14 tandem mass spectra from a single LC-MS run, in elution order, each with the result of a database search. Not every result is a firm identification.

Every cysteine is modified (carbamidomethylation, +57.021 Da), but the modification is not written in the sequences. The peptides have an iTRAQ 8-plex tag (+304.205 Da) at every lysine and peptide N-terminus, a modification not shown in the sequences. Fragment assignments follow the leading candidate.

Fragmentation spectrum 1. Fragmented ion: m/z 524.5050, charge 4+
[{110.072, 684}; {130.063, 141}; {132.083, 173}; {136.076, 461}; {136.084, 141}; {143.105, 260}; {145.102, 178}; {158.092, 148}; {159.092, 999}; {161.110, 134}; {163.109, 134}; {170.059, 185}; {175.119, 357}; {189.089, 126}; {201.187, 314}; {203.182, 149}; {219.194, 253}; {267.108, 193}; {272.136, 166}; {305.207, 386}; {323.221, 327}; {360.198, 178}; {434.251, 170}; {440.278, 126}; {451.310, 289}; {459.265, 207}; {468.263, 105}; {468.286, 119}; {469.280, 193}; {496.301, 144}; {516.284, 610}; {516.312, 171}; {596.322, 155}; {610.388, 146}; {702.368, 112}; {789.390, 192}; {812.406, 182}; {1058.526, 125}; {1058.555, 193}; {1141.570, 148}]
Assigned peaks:
imm H 110.072
y1-NH3 158.092
imm W 159.092
y1 175.119
y2-NH3 272.136
y3 360.198
y4 459.265
y5 516.284
y6 702.368
y7 789.390
b5-H2O 812.406
b7 1058.555
b8-H2O 1141.570
Rank 1: HETASIDTFSWGVANR (fairly high, 90%)
Formula: C85[13C]7H139N26[15N]O29
Mass error: -25.2 ppm
Precursor neutral mass: 2093.991 Da
Stretches of unproven order: H1-D7, T8-F9, A14-N15

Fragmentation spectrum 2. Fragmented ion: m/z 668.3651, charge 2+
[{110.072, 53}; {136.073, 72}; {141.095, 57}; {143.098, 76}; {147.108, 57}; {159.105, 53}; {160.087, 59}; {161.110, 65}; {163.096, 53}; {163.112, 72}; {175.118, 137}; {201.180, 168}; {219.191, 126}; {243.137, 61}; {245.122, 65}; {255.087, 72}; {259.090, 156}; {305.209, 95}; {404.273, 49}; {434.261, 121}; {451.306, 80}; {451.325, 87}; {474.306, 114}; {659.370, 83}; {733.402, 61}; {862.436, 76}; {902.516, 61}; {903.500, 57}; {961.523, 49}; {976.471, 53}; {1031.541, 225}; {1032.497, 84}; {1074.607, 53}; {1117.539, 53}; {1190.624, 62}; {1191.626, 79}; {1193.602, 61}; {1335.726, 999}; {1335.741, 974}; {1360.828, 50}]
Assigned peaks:
y1 175.118
y2-NH3 245.122
b1 434.261
y4 474.306
precursor-H2O(2+) 659.370
b4 733.402
b5 862.436
b6 961.523
b7 1074.607
precursor 1335.741
Rank 1: EGLEEVISR (high, 99%)
Formula: C50[13C]7H98N15[15N]O20
Mass error: -14.4 ppm
Precursor neutral mass: 1334.716 Da
Stretches of unproven order: G2-E4

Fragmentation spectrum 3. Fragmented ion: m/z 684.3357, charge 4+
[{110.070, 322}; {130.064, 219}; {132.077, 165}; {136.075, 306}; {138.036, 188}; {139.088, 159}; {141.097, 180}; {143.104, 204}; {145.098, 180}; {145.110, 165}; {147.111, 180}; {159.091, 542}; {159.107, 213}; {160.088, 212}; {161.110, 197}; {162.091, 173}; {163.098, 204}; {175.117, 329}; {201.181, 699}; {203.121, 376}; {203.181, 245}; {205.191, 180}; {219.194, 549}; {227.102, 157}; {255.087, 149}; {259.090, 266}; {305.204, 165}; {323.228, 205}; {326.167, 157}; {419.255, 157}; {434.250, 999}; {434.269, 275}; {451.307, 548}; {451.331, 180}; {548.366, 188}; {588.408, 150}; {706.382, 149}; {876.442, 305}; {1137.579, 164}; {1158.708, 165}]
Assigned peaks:
imm W 159.091
b1 434.250
y2 548.366
Rank 1: EPENWDEEEDGIWRPPK (low, 60%)
Precursor neutral mass: 2733.314 Da

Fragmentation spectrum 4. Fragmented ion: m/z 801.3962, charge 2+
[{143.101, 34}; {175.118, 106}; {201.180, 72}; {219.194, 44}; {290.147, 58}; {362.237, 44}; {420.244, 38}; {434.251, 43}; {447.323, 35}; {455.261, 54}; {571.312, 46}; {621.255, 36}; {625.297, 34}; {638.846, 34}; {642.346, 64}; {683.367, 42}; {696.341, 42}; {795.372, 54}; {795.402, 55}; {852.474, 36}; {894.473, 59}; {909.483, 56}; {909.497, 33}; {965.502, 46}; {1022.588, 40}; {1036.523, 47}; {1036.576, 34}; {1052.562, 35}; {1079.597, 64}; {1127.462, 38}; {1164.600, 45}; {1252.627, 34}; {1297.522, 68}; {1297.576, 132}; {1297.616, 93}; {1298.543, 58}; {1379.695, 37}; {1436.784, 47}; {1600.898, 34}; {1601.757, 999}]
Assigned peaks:
y1 175.118
y2 290.147
b1 362.237
a2 447.323
y5 621.255
b5 852.474
b7 1052.562
y9 1127.462
Rank 1: GLTFEEAMEDR (fairly high, 90%)
Formula: C61[13C]7H108N17[15N]O24S
Mass error: +4.3 ppm
Precursor neutral mass: 1600.778 Da
Stretches of unproven order: T3-E5, M8-E9
Likely co-fragmented peptide: EHAPVALGASGAAAVVAESYAR/3 at m/z 801.09, with b2 571.312, y5 625.297, b3 642.346, y7 795.402, y9 965.502, b7 1022.588, y12 1164.600, y15 1379.695, b13 1436.784

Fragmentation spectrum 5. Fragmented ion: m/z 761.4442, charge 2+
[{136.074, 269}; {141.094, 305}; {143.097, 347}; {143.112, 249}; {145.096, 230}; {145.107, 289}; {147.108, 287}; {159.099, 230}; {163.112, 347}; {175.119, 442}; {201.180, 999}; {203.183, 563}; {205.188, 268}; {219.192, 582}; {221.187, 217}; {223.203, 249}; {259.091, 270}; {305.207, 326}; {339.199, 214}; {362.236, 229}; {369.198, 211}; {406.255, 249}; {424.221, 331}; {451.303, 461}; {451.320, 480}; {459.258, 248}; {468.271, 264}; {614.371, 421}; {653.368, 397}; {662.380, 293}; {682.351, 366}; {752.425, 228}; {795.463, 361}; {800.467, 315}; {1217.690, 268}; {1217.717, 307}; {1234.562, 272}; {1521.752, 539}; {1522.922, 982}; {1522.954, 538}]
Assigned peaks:
imm Y 136.074
b1 406.255
y1 451.320
y2 614.371
b4 795.463
Rank 1: TFELLYK (medium, 80%) or GAYGRVYK (very low, 5%)
More than one peptide fits the precursor and some of the fragments.
Precursor neutral mass: 1520.874 Da

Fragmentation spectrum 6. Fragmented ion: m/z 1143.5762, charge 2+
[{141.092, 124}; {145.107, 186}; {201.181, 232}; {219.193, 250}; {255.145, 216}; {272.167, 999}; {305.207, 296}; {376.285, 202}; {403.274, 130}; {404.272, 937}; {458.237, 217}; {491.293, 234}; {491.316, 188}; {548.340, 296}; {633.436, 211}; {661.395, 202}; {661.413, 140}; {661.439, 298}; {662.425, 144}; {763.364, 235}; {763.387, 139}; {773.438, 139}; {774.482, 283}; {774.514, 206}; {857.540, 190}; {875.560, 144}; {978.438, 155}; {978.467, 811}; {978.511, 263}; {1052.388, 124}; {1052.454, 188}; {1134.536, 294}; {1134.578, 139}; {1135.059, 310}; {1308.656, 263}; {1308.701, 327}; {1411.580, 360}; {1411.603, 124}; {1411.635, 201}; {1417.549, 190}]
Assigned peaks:
y2-NH3 255.145
y2 272.167
a1 376.285
y4 458.237
b2 491.316
b3 548.340
b4 661.413
y7 763.364
b5 774.514
b6-H2O 857.540
b6 875.560
y9 978.467
precursor-H2O(2+) 1134.578
precursor-NH3(2+) 1135.059
b10 1308.656
y13 1411.580
Rank 1: VSGLLTGCTDSQGFTGEPR (high, 99%)
Formula: C89[13C]7H156N27[15N]O34S
Mass error: +5.0 ppm
Precursor neutral mass: 2285.138 Da
Stretches of unproven order: V1-S2, G7-D10, S11-Q12, G13-T15, G16-E17, P18-R19

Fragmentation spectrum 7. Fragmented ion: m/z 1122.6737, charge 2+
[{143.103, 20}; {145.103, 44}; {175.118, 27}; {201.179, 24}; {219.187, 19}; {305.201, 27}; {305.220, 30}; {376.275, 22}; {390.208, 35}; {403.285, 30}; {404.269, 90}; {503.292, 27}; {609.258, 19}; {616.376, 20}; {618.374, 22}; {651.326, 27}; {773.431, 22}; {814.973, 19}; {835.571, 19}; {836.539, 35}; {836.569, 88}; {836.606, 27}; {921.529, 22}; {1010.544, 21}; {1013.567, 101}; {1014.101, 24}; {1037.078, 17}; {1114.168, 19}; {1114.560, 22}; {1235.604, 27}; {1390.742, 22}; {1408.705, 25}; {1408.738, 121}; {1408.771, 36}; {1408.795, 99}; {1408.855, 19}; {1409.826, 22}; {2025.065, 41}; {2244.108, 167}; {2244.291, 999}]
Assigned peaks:
y1 175.118
y4 390.208
y5 503.292
y6 616.376
y13-H2O 1390.742
Rank 1: VKPGQYYALILGASR (fairly high, 90%)
Formula: C90[13C]14H170N26[15N]2O26
Mass error: +3.4 ppm
Precursor neutral mass: 2243.333 Da
Stretches of unproven order: V1-L9, G12-S14

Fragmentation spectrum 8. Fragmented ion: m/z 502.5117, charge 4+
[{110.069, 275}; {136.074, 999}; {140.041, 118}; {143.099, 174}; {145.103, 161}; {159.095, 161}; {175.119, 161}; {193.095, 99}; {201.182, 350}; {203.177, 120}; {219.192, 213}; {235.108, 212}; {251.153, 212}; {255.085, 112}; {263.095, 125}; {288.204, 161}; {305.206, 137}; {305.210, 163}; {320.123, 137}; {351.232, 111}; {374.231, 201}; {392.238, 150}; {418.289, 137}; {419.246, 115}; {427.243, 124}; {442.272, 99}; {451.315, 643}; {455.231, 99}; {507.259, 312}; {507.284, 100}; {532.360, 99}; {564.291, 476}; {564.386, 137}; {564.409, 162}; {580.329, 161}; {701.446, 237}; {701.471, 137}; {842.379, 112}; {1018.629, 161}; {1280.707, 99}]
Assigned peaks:
imm H 110.069
imm Y 136.074
whole tag 305.210
DFG internal 320.123
y3(2+) 351.232
b1 392.238
y1 451.315
b2 507.259
b3 564.291
y2 564.409
y3 701.471
b5 842.379
y6 1018.629
y8 1280.707
Rank 1: SDGYDFGFLHIK (high, 99%)
Formula: C80[13C]14H139N21[15N]2O25
Mass error: -27.2 ppm
Precursor neutral mass: 2006.018 Da
Stretches of unproven order: G7-L9

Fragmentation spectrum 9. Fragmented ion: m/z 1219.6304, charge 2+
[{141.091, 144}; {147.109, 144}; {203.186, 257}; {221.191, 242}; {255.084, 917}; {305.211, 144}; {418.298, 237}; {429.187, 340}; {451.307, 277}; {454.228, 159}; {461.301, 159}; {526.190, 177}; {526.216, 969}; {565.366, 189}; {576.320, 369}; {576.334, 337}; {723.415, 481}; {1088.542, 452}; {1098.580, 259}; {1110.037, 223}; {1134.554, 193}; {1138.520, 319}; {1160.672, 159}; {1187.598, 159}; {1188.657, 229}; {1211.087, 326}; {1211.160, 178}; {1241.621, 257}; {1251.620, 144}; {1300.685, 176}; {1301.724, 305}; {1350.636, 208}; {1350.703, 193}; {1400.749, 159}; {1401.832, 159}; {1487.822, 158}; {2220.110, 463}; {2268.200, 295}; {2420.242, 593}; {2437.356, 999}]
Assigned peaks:
whole tag 305.211
b1 418.298
y2 565.366
y6 1098.580
precursor-NH3(2+) 1211.160
b8 1241.621
Rank 1: LSNEELHNVFAEWNK (fairly high, 90%)
Formula: C96[13C]14H168N28[15N]2O32
Mass error: -15.9 ppm
Precursor neutral mass: 2437.246 Da
Stretches of unproven order: S2-N8, F10-W13, N14-K15

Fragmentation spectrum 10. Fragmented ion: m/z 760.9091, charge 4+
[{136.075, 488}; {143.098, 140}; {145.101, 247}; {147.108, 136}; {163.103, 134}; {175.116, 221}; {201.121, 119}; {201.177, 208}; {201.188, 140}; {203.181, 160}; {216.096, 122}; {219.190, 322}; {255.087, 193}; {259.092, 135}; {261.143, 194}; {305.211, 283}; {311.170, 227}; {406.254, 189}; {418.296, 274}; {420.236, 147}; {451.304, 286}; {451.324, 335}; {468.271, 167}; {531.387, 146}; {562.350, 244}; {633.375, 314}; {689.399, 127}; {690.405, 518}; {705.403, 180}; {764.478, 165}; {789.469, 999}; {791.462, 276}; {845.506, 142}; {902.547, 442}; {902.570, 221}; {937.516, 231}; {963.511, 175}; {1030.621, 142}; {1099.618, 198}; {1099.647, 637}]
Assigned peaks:
imm Y 136.075
whole tag 305.211
y1 451.324
b1 468.271
y5 791.462
b6 937.516
Rank 1: YIGLEGLEVVNTTTMQPVPADGK (low, 60%)
Precursor neutral mass: 3039.607 Da

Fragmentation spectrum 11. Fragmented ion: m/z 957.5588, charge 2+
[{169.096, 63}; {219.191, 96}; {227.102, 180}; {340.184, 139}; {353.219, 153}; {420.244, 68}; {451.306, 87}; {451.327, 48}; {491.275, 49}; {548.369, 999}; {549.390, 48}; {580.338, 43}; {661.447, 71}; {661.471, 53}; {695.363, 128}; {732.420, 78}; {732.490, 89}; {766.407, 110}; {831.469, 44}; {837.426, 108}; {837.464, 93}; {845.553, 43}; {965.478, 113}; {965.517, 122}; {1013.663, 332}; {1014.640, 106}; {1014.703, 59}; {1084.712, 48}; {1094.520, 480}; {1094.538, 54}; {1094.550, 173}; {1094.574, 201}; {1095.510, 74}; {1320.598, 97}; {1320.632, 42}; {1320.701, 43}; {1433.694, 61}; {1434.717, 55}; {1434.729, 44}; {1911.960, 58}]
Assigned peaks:
b1 420.244
y1 451.327
b2 491.275
b4 732.420
Rank 1: DAIQVFLTEAAK (fairly high, 90%)
Formula: C73[13C]14H144N20[15N]2O25
Mass error: -2.8 ppm
Precursor neutral mass: 1913.103 Da
Stretches of unproven order: I3-Q4, V5-A11
Likely co-fragmented peptide: GFADAAQEPELFTTAPALAIPK/3 at m/z 956.20, with y2 548.369, b3 580.338, b4 695.363, y4 732.490, b5 766.407, y7 1013.663, b8 1094.538, b10 1320.632

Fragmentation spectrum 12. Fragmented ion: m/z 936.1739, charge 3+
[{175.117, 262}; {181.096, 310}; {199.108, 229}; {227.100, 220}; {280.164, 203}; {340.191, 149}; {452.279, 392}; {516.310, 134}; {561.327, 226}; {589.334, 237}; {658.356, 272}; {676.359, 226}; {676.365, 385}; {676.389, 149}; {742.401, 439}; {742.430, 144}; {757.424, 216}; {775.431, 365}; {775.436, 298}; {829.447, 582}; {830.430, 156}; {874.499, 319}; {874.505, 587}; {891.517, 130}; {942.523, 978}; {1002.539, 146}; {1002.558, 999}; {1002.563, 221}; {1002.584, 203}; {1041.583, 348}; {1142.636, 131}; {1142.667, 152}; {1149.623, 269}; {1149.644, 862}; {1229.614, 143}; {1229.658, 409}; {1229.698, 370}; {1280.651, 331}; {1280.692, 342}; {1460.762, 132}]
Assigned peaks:
y1 175.117
PT-H2O internal 181.096
PT internal 199.108
PE internal 227.100
b1 452.279
y4 516.310
b2 589.334
b3-H2O 658.356
b3 676.365
y6 742.401
b4-H2O 757.424
b4 775.436
y7 829.447
b5 874.505
y8 942.523
b6 1002.563
y9 1041.583
y10 1142.636
b7 1149.644
y11 1229.658
b8 1280.692
b10-H2O 1460.762
Rank 1: FHSVVQFMPTVSTVLSPEIVER (high, 99%)
Formula: C121[13C]7H204N31[15N]O36S
Mass error: -1.5 ppm
Precursor neutral mass: 2805.500 Da
Stretches of unproven order: P9-V11, P17-E18, I19-E21

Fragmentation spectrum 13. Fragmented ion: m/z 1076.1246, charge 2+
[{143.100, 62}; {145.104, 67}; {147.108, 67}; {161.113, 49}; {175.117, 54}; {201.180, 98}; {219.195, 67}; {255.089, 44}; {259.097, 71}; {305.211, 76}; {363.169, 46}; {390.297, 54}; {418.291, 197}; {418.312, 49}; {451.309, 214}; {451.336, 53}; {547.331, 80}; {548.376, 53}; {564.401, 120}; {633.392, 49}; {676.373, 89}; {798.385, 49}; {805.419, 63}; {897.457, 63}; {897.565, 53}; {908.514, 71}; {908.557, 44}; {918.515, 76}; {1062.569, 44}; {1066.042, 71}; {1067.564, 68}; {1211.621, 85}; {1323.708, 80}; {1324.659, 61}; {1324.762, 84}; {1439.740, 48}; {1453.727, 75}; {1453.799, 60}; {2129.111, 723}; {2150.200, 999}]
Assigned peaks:
whole tag 305.211
a1 390.297
b1 418.291
y2 564.401
b3 633.392
y5 897.565
b5 908.514
b9-H2O 1323.708
b9-NH3 1324.659
Rank 1: LTNFQAQFSFVIK (fairly high, 90%)
Formula: C88[13C]14H159N23[15N]2O25
Mass error: -0.1 ppm
Precursor neutral mass: 2150.235 Da
Stretches of unproven order: T2-N3, F4-Q5, A6-F8, S9-V11, I12-K13

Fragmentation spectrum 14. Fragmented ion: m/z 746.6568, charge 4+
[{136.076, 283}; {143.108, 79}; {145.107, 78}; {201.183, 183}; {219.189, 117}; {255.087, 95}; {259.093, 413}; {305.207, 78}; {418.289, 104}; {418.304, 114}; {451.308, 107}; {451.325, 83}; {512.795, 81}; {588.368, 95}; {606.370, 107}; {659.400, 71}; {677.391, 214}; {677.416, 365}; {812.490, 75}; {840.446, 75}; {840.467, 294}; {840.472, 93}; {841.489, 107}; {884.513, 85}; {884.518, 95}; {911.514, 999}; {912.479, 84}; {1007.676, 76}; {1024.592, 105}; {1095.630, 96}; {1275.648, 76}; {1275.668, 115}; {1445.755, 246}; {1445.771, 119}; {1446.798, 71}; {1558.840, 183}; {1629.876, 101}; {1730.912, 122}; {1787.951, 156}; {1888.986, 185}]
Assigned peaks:
imm Y 136.076
b1 418.304
y1 451.325
b3-H2O 588.368
b3 606.370
b4-H2O 659.400
b4 677.416
b5 840.472
y4 884.518
b6 911.514
b7 1024.592
b8 1095.630
y7 1275.668
y9 1445.771
y10 1558.840
y11 1629.876
y12 1730.912
y13 1787.951
y14 1888.986
Rank 1: LSTAYAIATGTALGIFEDNRYK (high, 99%)
Formula: C121[13C]14H215N33[15N]2O40
Mass error: -9.9 ppm
Precursor neutral mass: 2982.598 Da
Stretches of unproven order: S2-T3, G14-I15, F16-D18, N19-Y21

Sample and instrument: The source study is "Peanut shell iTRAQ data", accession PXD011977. The sample material stems from Arachis hypogaea. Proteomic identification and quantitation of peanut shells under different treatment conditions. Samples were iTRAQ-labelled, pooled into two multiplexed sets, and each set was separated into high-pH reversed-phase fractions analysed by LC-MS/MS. Experimental condition: run type: fraction series; material: shell; extract: high-pH reversed-phase peptide fraction; itraq channels: mixed treatment conditions. Digestion enzyme: trypsin. The instrument in this experiment was TripleTOF 5600.